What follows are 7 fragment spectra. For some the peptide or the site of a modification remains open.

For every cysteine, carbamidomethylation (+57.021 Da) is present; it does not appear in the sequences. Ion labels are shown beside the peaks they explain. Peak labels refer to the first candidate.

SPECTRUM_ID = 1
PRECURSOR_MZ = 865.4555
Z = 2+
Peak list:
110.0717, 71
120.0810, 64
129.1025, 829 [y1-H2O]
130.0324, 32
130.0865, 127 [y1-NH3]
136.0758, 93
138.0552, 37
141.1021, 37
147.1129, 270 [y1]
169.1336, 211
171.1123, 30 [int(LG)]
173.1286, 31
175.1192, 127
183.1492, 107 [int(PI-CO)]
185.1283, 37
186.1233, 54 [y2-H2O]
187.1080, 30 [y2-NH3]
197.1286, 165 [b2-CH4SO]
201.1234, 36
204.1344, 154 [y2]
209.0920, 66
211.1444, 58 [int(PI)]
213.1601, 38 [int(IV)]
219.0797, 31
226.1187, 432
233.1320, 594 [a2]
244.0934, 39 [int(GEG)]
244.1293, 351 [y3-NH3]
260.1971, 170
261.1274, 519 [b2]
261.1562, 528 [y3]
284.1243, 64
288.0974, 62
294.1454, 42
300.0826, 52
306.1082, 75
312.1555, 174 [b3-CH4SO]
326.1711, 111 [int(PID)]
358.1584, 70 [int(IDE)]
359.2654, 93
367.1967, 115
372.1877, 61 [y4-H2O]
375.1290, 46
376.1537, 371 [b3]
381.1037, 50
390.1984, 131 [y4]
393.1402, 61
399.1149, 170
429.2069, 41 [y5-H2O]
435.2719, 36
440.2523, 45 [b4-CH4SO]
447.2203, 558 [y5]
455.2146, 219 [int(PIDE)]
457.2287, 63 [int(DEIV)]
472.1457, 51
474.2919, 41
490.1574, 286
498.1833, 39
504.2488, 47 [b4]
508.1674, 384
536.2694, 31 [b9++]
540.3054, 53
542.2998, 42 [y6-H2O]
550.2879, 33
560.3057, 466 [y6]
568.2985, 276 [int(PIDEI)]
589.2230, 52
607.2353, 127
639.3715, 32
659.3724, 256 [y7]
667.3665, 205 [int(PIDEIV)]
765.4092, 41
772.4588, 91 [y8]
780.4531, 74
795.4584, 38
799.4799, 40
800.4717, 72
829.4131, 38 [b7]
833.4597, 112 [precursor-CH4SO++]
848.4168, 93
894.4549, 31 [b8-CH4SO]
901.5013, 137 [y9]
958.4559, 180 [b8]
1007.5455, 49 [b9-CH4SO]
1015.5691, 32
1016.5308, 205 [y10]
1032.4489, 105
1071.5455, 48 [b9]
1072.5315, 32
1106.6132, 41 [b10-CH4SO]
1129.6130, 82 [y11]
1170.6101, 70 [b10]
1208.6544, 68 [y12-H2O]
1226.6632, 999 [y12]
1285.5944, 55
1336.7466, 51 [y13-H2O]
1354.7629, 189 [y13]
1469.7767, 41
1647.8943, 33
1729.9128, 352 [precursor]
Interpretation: M(+15.99)LDKPIDEIVLGEGGK (confident, 99%)
Theoretical neutral mass: 1728.8968 Da; Backbone bonds with an ion: 14 of 15; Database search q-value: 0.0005; Residues the ladder does not order: M1-L2

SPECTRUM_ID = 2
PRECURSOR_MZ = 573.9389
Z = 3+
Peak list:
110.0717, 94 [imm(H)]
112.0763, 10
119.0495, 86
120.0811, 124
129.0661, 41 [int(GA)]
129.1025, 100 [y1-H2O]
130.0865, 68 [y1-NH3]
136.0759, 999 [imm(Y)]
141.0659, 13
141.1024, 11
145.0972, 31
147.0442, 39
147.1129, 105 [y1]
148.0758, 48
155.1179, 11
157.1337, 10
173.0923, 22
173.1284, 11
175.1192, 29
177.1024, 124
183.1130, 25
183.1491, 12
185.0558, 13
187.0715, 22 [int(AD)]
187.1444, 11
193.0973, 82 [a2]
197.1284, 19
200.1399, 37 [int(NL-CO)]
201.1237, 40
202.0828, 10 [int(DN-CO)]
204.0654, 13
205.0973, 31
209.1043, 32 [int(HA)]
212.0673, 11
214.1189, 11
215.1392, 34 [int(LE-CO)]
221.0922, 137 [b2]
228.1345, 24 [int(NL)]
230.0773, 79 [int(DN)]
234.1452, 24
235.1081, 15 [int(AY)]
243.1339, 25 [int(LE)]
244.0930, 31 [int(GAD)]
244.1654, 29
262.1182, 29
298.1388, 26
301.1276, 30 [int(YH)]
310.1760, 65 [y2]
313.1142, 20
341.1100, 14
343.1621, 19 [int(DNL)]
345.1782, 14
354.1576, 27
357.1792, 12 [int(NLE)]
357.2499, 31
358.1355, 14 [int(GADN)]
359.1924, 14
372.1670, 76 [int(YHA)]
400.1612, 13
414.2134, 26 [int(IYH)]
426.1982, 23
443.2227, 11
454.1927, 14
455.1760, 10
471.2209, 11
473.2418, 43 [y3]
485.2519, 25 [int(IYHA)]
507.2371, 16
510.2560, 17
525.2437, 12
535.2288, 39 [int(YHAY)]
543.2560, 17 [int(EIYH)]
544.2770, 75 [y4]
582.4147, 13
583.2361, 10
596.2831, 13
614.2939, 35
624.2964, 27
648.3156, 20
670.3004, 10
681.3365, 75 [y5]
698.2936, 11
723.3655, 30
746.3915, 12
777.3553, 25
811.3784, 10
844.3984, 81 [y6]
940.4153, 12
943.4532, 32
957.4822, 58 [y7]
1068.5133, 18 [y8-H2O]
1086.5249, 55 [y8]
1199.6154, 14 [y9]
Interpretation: YGADNLEIYHAYYK (confident, 99%)
Theoretical neutral mass: 1718.7940 Da; Backbone bonds with an ion: 10 of 13; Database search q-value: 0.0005; Residues the ladder does not order: Y1-G2, A3-N5

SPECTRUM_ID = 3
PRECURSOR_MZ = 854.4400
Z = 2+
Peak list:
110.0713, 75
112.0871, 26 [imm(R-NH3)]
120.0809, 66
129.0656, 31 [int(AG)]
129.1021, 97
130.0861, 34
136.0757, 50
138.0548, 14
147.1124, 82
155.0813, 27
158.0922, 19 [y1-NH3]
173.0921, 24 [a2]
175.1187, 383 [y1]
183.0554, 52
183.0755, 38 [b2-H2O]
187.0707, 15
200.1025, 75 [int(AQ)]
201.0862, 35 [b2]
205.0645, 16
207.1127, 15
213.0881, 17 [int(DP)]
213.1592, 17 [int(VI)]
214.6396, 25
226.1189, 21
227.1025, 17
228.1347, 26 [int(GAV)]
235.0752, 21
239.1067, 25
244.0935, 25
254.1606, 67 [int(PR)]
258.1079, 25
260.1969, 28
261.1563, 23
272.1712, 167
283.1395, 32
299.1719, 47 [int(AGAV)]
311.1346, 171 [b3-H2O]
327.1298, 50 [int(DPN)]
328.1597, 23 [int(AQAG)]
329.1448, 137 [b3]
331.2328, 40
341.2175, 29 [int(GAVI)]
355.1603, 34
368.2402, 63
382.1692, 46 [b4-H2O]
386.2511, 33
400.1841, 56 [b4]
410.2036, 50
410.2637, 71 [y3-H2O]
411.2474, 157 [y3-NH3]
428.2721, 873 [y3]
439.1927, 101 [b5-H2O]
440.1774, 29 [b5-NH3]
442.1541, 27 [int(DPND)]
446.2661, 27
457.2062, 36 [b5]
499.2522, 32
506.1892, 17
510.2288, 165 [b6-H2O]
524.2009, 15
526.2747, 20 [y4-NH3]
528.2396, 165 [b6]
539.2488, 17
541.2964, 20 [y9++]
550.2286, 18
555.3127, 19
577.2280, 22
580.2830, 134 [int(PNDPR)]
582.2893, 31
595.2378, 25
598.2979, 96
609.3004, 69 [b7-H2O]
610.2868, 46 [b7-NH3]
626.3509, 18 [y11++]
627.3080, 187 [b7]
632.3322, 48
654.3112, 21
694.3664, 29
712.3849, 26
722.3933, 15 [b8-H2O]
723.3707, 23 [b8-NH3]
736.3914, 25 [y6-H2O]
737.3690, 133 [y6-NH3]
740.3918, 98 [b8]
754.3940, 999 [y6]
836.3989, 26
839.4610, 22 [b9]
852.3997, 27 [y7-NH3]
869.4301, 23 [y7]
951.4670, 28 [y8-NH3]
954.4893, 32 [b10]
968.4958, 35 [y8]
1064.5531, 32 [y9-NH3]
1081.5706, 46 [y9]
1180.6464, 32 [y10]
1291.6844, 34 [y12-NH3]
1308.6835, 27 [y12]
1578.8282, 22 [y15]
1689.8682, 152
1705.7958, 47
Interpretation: EAQAGAVIVDPNDPRR (confident, 99%)
Theoretical neutral mass: 1706.8700 Da; Backbone bonds with an ion: 12 of 15; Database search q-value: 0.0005; Residues the ladder does not order: P11-D13, P14-R15

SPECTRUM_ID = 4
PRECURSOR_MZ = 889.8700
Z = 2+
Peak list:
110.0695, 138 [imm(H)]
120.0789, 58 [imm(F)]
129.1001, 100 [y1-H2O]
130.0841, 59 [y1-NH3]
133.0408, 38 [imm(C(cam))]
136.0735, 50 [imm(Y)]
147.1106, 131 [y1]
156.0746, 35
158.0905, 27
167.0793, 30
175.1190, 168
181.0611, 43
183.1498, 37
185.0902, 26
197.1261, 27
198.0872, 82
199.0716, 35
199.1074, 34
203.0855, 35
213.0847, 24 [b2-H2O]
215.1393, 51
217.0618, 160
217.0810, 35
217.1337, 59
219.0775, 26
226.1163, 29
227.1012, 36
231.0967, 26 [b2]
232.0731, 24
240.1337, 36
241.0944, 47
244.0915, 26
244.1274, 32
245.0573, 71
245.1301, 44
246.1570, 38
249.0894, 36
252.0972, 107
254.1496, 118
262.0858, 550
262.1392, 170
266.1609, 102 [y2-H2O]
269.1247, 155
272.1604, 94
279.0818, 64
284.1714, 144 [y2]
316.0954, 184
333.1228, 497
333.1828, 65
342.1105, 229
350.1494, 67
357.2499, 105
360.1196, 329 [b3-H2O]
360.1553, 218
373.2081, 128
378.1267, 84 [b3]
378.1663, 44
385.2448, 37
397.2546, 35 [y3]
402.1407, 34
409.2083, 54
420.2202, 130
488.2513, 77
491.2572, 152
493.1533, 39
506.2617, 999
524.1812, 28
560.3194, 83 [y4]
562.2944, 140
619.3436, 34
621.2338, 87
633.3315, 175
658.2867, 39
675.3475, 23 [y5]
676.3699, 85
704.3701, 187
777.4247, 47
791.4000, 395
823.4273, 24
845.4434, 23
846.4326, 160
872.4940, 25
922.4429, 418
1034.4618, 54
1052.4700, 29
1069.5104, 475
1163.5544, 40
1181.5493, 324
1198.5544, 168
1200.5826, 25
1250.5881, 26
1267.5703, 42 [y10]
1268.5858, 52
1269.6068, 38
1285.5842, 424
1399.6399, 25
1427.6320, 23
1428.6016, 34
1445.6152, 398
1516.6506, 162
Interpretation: ETM(+15.99)MSPCTFDYLHK picked at isotope +3 (leaning, 70%)

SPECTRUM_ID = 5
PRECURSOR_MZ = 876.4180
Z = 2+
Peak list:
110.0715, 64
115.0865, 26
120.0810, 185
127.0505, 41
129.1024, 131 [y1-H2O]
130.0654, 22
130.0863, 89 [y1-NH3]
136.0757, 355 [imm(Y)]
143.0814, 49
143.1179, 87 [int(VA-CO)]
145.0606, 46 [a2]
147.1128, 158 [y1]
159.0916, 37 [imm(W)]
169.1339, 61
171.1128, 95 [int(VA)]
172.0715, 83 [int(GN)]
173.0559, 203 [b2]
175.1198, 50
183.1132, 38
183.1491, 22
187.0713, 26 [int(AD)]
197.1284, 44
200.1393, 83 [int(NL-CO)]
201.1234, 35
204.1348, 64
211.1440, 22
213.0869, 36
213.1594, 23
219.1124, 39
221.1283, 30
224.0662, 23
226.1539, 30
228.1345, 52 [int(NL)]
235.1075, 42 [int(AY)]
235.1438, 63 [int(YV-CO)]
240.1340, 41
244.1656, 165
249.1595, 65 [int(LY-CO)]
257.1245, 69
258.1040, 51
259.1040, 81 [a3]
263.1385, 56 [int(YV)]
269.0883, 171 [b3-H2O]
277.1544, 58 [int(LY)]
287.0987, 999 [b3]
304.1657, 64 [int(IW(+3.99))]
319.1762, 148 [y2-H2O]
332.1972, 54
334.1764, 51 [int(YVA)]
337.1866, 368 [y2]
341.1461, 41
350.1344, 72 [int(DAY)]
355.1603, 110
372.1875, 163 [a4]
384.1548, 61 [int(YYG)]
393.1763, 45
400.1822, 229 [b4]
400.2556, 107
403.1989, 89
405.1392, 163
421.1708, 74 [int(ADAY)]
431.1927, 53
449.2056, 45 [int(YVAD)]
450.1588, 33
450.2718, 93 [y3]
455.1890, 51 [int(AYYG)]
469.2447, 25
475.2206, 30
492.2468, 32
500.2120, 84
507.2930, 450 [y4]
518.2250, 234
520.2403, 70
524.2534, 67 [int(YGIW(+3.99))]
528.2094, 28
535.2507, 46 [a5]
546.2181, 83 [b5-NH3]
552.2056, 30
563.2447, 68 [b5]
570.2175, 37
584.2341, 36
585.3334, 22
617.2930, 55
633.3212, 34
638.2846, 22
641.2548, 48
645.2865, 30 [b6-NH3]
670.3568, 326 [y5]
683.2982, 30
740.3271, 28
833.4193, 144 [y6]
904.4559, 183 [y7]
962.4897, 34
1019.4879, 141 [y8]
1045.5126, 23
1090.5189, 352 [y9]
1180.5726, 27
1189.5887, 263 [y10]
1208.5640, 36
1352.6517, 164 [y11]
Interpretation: DGNLYVADAYYGIW(+3.99)K (fairly confident, 90%)
Theoretical neutral mass: 1750.8203 Da; Backbone bonds with an ion: 13 of 14; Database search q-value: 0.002; Residues the ladder does not order: D1-G2

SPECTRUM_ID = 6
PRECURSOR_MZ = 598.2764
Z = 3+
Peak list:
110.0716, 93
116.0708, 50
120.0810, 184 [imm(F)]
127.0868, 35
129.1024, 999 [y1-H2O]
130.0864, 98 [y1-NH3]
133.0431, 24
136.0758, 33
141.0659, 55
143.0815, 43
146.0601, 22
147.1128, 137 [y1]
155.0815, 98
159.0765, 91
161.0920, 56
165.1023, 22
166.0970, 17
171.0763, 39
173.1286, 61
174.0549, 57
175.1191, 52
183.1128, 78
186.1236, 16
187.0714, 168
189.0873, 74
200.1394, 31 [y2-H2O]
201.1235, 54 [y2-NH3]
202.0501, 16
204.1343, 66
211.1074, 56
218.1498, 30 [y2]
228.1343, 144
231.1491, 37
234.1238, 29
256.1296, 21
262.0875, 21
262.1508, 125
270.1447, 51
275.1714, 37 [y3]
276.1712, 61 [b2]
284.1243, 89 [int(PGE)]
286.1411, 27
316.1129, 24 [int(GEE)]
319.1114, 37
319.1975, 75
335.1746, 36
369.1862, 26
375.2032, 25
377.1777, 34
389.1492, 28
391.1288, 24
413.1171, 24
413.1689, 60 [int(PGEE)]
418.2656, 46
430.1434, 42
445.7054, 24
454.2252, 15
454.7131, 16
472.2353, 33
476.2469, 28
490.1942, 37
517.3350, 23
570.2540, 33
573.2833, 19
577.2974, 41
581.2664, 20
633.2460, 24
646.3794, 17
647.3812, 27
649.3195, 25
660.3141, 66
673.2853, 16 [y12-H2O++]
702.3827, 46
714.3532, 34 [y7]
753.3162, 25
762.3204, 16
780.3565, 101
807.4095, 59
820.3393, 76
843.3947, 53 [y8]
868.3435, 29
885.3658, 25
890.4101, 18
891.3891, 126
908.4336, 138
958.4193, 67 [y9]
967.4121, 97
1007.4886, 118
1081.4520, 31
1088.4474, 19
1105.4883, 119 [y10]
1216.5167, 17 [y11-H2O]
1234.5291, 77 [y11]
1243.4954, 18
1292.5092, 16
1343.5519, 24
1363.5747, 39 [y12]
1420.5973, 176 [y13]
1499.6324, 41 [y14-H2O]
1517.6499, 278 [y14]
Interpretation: FKPGEEFDED(-18.01)RADGAK (tentative, 40%); alternatively FKPGEEFDEDRAD(-18.01)GAK (tentative, 40%)
These differ only in where the modification sits.

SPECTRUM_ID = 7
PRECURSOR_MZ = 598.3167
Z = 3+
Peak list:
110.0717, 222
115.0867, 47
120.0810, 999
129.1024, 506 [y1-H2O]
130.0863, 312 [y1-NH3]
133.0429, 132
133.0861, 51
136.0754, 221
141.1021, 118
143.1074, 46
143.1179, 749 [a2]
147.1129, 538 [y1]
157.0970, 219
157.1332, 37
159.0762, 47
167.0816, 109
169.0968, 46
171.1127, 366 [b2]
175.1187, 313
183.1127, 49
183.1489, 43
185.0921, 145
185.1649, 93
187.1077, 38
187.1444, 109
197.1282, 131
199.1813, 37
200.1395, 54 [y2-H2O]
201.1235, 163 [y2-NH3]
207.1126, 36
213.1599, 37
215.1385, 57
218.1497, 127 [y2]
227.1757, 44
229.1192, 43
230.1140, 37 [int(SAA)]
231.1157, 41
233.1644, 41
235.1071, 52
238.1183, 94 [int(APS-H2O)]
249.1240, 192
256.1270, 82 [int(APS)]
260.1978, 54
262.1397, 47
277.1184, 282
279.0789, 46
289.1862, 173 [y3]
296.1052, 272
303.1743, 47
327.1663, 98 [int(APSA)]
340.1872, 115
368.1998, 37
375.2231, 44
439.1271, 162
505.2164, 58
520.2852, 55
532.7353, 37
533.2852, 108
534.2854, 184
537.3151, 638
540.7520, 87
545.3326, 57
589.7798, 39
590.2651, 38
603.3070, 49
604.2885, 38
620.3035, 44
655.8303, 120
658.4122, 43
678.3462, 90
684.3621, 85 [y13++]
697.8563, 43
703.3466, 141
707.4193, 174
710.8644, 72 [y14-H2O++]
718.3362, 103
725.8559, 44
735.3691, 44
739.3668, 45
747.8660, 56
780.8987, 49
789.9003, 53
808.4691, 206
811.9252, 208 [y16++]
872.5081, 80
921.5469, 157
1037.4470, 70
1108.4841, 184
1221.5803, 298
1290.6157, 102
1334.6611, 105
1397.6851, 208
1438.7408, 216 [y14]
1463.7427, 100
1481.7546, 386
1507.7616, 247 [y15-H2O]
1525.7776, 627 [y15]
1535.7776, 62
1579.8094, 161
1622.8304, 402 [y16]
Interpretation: VAPSAAVTTIEEALIAAK + a calcium ion in place of two protons (+37.947 Da) (site open) (doubtful, 30%)

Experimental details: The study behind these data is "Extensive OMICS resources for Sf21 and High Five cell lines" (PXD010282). The study covers Spodoptera frugiperda and Trichoplusia ni. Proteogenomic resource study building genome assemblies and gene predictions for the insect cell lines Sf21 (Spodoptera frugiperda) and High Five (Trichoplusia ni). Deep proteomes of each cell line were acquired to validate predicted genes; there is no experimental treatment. Protein cleavage by trypsin. Processing: isotope clusters collapsed and converted to charge 1; other peaks left as measured.